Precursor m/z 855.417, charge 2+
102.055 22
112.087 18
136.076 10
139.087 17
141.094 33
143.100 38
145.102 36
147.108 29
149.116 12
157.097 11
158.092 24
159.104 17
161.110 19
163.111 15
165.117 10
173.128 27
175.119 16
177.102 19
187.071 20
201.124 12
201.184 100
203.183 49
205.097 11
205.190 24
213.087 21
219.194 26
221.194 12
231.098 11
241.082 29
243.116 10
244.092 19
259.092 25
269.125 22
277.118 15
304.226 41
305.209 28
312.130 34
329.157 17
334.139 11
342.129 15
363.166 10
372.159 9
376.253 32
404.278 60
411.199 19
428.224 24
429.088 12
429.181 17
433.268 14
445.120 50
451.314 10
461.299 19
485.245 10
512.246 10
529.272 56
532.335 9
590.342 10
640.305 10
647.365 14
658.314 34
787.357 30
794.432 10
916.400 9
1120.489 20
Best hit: [iTRAQ8plex]-VGEGFEEETVD[Dehydrated]GR [probable, 85%]
Elemental formula: C66[13C]7H112N19[15N]O27
Calculated monoisotopic mass: 1708.8211 Da
Backbone bonds with an ion: 11 of 12
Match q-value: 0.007
Matched peaks: 102.055 (imm E) | 112.087 (imm R-NH3) | 158.092 (y1-NH3) | 175.119 (y1) | 244.092 (int. GEG) | 305.209 (tag ion) | 312.130 (y3-NH3) | 329.157 (y3) | 334.139 (int. EGF) | 404.278 (b1) | 411.199 (y4-NH3) | 428.224 (y4) | 461.299 (b2) | 512.246 (y5-NH3) | 529.272 (y5) | 590.342 (b3) | 640.305 (y6-H2O) | 647.365 (b4) | 658.314 (y6) | 787.357 (y7) | 794.432 (b5) | 916.400 (y8) | 1120.489 (y10)

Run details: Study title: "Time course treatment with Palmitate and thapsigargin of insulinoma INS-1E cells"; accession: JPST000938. The sample derives from Rattus rattus. Experimental condition: material: INS-1E insulinoma cells; strain: INS-1E. The protease used was trypsin. The instrument was LTQ Orbitrap Velos, and the fragmentation method was HCD.